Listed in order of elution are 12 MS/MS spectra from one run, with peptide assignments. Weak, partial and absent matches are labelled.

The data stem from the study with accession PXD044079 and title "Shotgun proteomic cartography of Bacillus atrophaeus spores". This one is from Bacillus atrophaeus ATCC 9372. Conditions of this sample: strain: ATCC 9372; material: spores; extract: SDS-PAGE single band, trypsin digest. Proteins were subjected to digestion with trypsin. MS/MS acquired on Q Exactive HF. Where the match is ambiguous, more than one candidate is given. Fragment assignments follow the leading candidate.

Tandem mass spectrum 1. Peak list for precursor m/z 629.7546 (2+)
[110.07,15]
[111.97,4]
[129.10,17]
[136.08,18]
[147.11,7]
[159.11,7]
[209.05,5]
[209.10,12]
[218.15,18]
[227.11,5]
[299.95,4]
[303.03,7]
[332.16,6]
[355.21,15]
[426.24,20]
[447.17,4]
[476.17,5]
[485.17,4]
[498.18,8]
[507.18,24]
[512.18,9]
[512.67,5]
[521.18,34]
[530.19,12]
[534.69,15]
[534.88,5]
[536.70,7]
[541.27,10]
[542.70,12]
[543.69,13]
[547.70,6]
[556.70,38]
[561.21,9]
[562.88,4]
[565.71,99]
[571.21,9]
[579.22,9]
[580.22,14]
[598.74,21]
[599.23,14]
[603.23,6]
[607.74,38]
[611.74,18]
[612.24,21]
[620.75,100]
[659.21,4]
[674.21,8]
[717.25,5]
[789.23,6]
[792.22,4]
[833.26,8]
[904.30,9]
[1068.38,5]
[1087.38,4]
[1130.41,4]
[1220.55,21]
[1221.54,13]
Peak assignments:
147.11 y1
218.15 y2
355.21 y3
426.24 y4
541.27 y5
536.70 y9(2+)
580.22 y10(2+)
833.26 b7
904.30 b8
521.18 b9(2+)
556.70 b10(2+)
129.10 y1-H2O
571.21 y10-H2O(2+)
332.16 b3-H2O
512.18 b9-H2O(2+)
512.67 b9-NH3(2+)
547.70 b10-H2O(2+)
159.11 a2
620.75 p-H2O(2+)
209.10 int AH
110.07 H immonium
136.08 Y immonium
Sequence: VSYNTDDAHAK with a calcium ion in place of two protons (+37.947 Da); the site is not settled [fairly high, 90%]

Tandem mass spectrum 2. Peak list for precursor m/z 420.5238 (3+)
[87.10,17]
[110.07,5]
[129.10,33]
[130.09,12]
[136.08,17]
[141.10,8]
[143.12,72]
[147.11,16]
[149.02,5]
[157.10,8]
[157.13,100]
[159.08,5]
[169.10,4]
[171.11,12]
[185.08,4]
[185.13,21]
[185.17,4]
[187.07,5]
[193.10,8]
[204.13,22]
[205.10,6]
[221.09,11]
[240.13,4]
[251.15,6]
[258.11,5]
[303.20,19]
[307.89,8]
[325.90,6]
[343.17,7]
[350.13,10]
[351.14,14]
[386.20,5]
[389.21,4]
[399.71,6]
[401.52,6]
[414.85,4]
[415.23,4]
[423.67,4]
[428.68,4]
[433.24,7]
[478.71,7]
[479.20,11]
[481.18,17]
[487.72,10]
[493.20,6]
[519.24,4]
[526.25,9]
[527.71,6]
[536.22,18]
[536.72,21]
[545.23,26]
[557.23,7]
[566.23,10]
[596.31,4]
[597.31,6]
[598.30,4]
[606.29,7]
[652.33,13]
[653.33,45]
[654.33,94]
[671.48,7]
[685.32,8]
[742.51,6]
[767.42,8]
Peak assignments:
147.11 y1
519.24 y4
545.23 y9(2+)
401.52 y10(3+)
171.11 b2
428.68 b8(2+)
493.20 b9(2+)
557.23 b10(2+)
129.10 y1-H2O
130.09 y1-NH3
386.20 y3-H2O
536.22 y9-H2O(2+)
536.72 y9-NH3(2+)
143.12 a2
414.85 p-NH3(3+)
Sequence: GLDAAFKDEQK + a calcium ion in place of two protons (+37.947 Da) (site open) [fairly high, 90%]

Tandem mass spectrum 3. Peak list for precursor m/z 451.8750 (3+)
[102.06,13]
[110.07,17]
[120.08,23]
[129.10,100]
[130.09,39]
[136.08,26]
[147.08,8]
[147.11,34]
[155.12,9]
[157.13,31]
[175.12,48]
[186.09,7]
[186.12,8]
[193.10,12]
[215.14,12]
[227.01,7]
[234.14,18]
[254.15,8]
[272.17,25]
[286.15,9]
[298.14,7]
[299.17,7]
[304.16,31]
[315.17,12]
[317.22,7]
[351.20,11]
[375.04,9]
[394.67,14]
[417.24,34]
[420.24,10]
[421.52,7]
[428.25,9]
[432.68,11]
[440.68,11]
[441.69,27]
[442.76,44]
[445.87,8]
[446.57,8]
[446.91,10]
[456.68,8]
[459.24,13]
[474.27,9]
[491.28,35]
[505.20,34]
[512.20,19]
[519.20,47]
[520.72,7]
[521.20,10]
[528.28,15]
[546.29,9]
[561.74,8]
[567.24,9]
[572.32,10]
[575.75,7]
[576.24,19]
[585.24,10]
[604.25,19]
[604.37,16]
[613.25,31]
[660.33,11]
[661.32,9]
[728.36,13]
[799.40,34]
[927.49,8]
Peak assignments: none
Sequence: no confident match

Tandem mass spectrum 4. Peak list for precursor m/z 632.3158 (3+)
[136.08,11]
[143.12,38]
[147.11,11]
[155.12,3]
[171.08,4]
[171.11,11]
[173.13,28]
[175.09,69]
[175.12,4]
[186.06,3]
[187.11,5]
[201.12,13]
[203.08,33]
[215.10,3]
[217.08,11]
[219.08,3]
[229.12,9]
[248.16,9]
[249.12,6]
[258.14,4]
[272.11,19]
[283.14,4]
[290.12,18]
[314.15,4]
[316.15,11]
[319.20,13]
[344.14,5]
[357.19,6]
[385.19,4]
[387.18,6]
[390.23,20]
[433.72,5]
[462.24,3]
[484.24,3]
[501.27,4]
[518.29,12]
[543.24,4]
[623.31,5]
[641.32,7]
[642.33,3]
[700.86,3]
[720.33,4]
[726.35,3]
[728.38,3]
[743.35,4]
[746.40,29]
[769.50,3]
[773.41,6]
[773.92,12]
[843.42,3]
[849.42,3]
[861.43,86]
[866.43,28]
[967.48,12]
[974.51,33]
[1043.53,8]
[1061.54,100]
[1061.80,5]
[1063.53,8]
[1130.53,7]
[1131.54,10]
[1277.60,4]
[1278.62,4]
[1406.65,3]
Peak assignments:
147.11 y1
641.32 y5
385.19 y6(2+)
866.43 y7
433.72 y7(2+)
967.48 y8
484.24 y8(2+)
1130.53 y9
1277.60 y10
1406.65 y11
171.11 b2
387.18 b4
258.14 y2-H2O
623.31 y5-H2O
849.42 y7-NH3
143.12 a2
136.08 Y immonium
1278.62 y10 isotope
Sequence: GITDVEFYTPQHVEEK with an M+3 precursor [fairly high, 90%]

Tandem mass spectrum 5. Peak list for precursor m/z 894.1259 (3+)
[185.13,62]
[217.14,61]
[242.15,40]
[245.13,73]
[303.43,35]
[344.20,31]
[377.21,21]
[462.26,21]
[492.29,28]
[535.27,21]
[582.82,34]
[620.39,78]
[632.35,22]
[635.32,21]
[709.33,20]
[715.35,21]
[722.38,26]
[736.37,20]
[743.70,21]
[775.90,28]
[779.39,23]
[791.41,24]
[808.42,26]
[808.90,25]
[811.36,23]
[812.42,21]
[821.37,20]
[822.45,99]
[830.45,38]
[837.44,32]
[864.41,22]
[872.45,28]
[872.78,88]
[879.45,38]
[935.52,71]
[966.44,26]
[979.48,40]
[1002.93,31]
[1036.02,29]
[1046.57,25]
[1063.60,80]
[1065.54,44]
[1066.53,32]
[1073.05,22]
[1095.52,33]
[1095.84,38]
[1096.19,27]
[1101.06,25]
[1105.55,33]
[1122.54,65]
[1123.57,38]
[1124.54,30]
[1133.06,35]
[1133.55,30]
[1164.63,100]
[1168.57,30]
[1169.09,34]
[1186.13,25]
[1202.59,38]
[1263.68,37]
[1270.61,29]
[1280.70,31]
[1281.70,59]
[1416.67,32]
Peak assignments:
492.29 y4
620.39 y5
822.45 y7
935.52 y8
1063.60 y9
1164.63 y10
582.82 y10(2+)
1263.68 y11
632.35 y11(2+)
979.48 y17(2+)
1036.02 y18(2+)
1133.06 y20(2+)
1168.57 y21(2+)
812.42 y22(3+)
245.13 b2
344.20 b3
837.44 b8
1065.54 b10
1122.54 b11
635.32 b12(2+)
1416.67 b13
808.90 b15(2+)
1046.57 y9-NH3
1101.06 y20-CH4SO(2+)
1124.54 y20-NH3(2+)
864.41 b16-NH3(2+)
217.14 a2
242.15 int QI
Sequence: IMVAGHLDEVGFM[Oxidation]VTQISDKGFLR with an M+1 precursor [high, 99%]

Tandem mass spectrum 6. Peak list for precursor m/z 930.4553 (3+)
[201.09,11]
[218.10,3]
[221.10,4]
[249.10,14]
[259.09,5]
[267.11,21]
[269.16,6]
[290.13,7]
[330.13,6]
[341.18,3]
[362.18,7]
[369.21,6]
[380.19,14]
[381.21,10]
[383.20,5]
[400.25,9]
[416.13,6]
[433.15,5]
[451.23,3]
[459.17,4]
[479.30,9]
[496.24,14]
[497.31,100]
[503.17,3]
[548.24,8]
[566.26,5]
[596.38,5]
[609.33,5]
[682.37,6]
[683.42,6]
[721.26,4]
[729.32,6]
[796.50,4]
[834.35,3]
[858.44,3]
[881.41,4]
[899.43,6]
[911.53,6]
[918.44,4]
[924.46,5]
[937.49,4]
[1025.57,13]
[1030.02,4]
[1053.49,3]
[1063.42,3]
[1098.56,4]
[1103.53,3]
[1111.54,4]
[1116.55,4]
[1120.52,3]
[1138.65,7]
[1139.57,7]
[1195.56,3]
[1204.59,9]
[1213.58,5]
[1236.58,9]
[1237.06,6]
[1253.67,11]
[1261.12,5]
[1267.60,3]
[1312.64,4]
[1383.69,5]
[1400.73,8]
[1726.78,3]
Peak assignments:
269.16 y2
383.20 y3
682.37 y5
1098.56 y9
1213.58 y10
1312.64 y11
1383.69 y12
1030.02 y18(2+)
1111.54 y19(2+)
1204.59 y21(2+)
1261.12 y22(2+)
267.11 b2
380.19 b3
451.23 b4
566.26 b5
729.32 b6
1267.60 b11
1053.49 b19(2+)
881.41 y7-NH3
249.10 b2-H2O
362.18 b3-H2O
548.24 b5-H2O
341.18 int PDK
Sequence: EHLADYPDKPTHAVDSLTDWLNHI with an M+2 precursor [high, 99%]

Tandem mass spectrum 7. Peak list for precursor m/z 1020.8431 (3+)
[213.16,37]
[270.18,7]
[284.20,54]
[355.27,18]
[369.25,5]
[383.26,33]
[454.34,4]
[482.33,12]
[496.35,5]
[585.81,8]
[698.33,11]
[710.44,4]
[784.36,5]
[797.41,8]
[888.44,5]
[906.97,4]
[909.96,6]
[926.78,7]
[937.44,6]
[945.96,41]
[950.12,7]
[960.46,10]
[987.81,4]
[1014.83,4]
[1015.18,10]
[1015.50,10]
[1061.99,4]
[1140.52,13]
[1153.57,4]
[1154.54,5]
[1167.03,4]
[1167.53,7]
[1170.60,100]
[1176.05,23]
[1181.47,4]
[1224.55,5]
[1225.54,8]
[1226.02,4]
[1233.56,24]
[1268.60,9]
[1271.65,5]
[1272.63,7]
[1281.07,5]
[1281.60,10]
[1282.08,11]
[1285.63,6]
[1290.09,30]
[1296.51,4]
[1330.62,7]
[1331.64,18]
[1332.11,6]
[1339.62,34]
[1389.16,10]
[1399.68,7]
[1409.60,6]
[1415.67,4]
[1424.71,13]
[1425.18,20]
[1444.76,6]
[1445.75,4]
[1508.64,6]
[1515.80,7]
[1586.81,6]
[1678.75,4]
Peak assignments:
698.33 y6
797.41 y7
960.46 y8
1170.60 y10
585.81 y10(2+)
1285.63 y11
1399.68 y12
1140.52 y20(2+)
1176.05 y21(2+)
1233.56 y22(2+)
1290.09 y23(2+)
1339.62 y24(2+)
1389.16 y25(2+)
950.12 y26(3+)
987.81 y27(3+)
213.16 b2
284.20 b3
383.26 b4
482.33 b5
710.44 b7
1153.57 y10-NH3
1268.60 y11-NH3
1167.03 y21-H2O(2+)
1167.53 y21-NH3(2+)
1224.55 y22-H2O(2+)
1281.07 y23-H2O(2+)
1281.60 y23-NH3(2+)
1415.67 y26-H2O(2+)
1330.62 b13-H2O
1331.64 b13-NH3
355.27 a4
454.34 a5
1014.83 p-H2O(3+)
1015.18 p-NH3(3+)
270.18 int AVV
Sequence: VLAVVLDAGTNQESLLNDPLYVGNQHSR with a potassium ion in place of a proton (+37.956 Da) (unlocalised) [low, 40%]

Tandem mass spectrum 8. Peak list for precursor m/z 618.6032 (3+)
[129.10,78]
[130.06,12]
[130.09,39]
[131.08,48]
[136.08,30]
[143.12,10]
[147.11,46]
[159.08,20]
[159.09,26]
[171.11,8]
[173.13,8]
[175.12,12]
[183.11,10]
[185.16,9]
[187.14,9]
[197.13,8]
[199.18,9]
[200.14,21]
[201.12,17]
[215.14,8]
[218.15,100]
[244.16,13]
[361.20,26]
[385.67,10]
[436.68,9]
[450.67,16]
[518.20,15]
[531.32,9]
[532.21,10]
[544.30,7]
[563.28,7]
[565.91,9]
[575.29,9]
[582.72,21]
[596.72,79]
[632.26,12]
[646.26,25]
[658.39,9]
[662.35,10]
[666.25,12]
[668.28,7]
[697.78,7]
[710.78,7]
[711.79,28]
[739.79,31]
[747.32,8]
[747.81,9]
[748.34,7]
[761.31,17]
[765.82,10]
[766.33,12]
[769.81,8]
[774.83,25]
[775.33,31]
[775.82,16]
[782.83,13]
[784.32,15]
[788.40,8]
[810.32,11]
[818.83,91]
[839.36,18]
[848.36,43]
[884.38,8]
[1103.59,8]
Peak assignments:
147.11 y1
218.15 y2
563.28 y5
662.35 y6
774.83 y13(2+)
848.36 y14(2+)
565.91 y14(3+)
159.08 b2
129.10 y1-H2O
130.09 y1-NH3
200.14 y2-H2O
201.12 y2-NH3
765.82 y13-H2O(2+)
839.36 y14-H2O(2+)
131.08 a2
136.08 Y immonium
Sequence: SAFGELEQYEVMVDAK, carrying a calcium ion in place of two protons (+37.947 Da) at an undetermined site [low, 40%]

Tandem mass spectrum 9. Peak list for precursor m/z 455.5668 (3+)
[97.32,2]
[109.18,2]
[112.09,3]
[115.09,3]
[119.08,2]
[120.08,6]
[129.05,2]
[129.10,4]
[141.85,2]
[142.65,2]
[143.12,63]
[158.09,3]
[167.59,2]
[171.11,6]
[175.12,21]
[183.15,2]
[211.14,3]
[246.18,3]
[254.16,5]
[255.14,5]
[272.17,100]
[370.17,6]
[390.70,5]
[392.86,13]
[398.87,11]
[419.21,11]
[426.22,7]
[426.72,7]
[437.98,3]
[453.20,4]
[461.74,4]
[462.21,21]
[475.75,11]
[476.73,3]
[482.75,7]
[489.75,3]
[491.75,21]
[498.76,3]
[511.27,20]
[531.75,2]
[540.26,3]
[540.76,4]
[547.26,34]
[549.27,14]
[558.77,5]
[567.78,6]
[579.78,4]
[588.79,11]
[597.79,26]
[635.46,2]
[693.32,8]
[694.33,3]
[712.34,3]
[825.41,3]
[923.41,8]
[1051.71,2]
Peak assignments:
175.12 y1
272.17 y2
491.75 y8(2+)
549.27 y9(2+)
597.79 y10(2+)
398.87 y10(3+)
171.11 b2
158.09 y1-NH3
255.14 y2-NH3
482.75 y8-H2O(2+)
540.26 y9-H2O(2+)
540.76 y9-NH3(2+)
588.79 y10-H2O(2+)
143.12 a2
183.15 int LP-CO
211.14 int LP
112.09 R-NH3 immonium
120.08 F immonium
Sequence: GLPDALFIIDPR + a calcium ion in place of two protons (+37.947 Da) (site open) [low, 40%]

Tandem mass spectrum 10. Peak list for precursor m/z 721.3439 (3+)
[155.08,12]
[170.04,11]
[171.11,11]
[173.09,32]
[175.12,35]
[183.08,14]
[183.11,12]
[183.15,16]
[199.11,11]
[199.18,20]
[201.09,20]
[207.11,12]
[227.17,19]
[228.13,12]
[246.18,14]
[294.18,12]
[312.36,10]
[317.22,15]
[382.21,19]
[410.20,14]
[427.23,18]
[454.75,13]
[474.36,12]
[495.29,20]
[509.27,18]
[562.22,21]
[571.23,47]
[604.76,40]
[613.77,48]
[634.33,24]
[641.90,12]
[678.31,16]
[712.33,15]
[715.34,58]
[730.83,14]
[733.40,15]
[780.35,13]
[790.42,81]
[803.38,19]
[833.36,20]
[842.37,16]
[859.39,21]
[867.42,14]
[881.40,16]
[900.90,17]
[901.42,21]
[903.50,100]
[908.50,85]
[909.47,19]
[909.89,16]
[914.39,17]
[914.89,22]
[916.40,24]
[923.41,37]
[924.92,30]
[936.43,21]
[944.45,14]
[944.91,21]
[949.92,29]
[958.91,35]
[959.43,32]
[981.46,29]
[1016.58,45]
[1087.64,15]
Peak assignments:
246.18 y2
317.22 y3
908.50 y8
454.75 y8(2+)
803.38 y14(2+)
867.42 y15(2+)
924.92 y16(2+)
981.46 y17(2+)
201.09 b2
916.40 y16-NH3(2+)
183.08 b2-H2O
173.09 a2
715.34 p-H2O(3+)
Sequence: EALDQEGFVNIPIMSYAVK plus a calcium ion in place of two protons (+37.947 Da), site not determined [low, 40%]

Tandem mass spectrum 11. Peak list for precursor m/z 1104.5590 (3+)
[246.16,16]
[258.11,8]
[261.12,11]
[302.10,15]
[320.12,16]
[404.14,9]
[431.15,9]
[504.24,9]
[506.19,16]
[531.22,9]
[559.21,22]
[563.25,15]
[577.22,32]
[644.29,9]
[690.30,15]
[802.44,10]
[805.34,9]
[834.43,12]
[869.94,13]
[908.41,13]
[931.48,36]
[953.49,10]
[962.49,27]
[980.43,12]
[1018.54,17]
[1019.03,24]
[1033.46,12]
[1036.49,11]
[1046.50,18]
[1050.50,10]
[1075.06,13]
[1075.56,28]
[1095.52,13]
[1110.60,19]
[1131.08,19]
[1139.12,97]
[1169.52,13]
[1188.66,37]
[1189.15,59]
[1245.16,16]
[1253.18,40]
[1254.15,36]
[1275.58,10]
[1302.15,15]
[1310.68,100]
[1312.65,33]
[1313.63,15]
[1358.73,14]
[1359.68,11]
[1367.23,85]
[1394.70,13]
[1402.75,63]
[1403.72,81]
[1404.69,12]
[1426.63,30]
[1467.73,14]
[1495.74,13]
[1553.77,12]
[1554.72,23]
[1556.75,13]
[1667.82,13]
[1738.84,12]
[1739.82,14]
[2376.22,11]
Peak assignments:
246.16 y2
504.24 y4
802.44 y7
931.48 y8
1046.50 y9
1426.63 y12
1667.82 y14
834.43 y14(2+)
1738.84 y15
869.94 y15(2+)
1018.54 y18(2+)
1075.06 y19(2+)
1110.60 y20(2+)
1139.12 y21(2+)
1188.66 y22(2+)
1253.18 y23(2+)
1310.68 y24(2+)
1367.23 y25(2+)
1402.75 y26(2+)
320.12 b3
506.19 b5
577.22 b6
690.30 b7
805.34 b8
1033.46 b10
1403.72 b27(2+)
953.49 y17-NH3(2+)
1302.15 y24-NH3(2+)
1358.73 y25-NH3(2+)
559.21 b6-H2O
1553.77 b16-H2O
1394.70 b27-H2O(2+)
258.11 int GEA
302.10 int DGE
1019.03 y18(2+) isotope
1075.56 y19(2+) isotope
Sequence: GFDGEALDEVGAIIALALKNHEDEGKLEEAR with an M+2 precursor [high, 99%]

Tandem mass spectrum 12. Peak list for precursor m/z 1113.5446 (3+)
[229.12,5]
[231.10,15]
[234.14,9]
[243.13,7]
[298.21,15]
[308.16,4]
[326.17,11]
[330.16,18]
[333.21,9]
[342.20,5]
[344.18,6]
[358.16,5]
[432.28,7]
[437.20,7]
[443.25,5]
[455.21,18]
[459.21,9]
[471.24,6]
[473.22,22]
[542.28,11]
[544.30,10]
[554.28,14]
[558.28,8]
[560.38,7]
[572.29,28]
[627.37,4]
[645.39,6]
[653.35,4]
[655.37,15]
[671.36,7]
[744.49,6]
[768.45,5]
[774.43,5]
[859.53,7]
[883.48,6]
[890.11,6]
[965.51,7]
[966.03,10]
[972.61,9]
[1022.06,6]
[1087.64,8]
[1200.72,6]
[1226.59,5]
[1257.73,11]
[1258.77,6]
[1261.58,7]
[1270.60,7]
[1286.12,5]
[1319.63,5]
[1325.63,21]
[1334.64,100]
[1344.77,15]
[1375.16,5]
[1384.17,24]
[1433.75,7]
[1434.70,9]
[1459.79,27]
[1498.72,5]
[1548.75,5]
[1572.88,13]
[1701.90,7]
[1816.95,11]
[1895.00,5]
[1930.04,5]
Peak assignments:
645.39 y6
774.43 y7
1286.12 y24(2+)
1334.64 y25(2+)
1384.17 y26(2+)
243.13 b2
344.18 b3
473.22 b4
572.29 b5
671.36 b6
1548.75 b15
443.25 y4-NH3
627.37 y6-H2O
1325.63 y25-H2O(2+)
1375.16 y26-H2O(2+)
326.17 b3-H2O
455.21 b4-H2O
554.28 b5-H2O
653.35 b6-H2O
544.30 a5
229.12 int EV
231.10 int TE
330.16 int TEV
Sequence: EITEVVPGSVSAEVISLNAEEMIEEGKELAK, carrying a calcium ion in place of two protons (+37.947 Da) at an undetermined site [low, 40%]